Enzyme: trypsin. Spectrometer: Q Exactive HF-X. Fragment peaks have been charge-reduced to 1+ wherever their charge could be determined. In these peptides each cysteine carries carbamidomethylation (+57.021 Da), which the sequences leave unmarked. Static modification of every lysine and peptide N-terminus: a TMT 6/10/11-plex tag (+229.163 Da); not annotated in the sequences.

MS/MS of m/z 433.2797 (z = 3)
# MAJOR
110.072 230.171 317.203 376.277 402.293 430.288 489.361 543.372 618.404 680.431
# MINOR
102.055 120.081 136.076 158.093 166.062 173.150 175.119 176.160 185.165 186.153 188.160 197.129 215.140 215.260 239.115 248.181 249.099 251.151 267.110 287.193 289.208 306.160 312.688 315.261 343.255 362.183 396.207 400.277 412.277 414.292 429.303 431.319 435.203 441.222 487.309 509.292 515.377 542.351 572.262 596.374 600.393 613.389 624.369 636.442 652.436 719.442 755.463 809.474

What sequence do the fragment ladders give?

Converting the precursor at m/z 433.2797 (3+) to neutral mass gives 1296.817 Da.

y ions: C-terminus first, starting mass water plus a proton (19.018):
y1 376.277: +357.259 = K(+229.16)
y2 489.361: +113.084 = L/I
y3 618.404: +129.043 = E
y4 755.463: +137.059 = H
Remaining mass between the last y ion and MH+: 542.36 = residues not identified by this step

b series, read from the N-terminus, beginning at a proton (1.007):
b1 317.203: +316.196 = S with the terminal +229.16
b2 430.288: +113.085 = L/I
b3 543.372: +113.084 = L/I
b4 680.431: +137.059 = H
b5 809.474: +129.043 = E
Final b -> MH+ less water: 470.34 = tentatively K(+229.16) + L/I, order unknown

Match: SLIHELK, calculated mass 1296.817 Da. The masses do not tell L from I, so that choice is not read from the ladders.

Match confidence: 99%
Fragment ions: 102.055 (Imm-E), 110.072 (Imm-H), 230.171 (tag ion), 239.115 (internal HE-CO), 249.099 (internal HE-H2O), 251.151 (internal IH), 267.110 (internal HE), 289.208 (a1), 317.203 (b1), 376.277 (y1), 402.293 (a2), 412.277 (b2-H2O), 430.288 (b2), 489.361 (y2), 515.377 (a3), 543.372 (b3), 600.393 (y3-H2O), 618.404 (y3), 652.436 (a4), 680.431 (b4), 755.463 (y4), 809.474 (b5)